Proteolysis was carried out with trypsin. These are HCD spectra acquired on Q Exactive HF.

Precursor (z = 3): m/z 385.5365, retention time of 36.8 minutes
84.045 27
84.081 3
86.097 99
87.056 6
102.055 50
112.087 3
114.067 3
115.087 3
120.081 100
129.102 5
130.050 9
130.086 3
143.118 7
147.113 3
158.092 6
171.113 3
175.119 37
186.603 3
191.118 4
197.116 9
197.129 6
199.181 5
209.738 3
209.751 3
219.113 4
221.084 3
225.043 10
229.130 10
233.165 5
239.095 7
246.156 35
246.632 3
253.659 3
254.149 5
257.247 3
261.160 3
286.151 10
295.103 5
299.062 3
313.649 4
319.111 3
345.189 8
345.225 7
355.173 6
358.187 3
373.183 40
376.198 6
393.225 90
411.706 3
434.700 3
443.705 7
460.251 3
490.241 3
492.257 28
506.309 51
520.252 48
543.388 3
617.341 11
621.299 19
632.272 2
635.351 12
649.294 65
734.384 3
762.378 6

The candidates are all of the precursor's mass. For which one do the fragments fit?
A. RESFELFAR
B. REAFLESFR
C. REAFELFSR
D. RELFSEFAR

Candidate A.

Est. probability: 99%
Ions assigned: Imm-E-H2O at 84.045; Imm-L/I at 86.097; Imm-E at 102.055; Imm-R-NH3 at 112.087; Imm-F at 120.081; y1-NH3 at 158.092; y1 at 175.119; int FA-CO at 191.118; y3 2+ at 197.116; int FA at 219.113; y2-NH3 at 229.130; int LF-CO at 233.165; y2 at 246.156; y4 2+ at 253.659; int LF at 261.160; b2 at 286.151; a3 at 345.189; b3-H2O at 355.173; b3 at 373.183; y3-NH3 at 376.198; y3 at 393.225; a4 at 492.257; y4 at 506.309; b4 at 520.252; y5-H2O at 617.341; a5 at 621.299; b5-NH3 at 632.272; y5 at 635.351; b5 at 649.294; a6 at 734.384; b6 at 762.378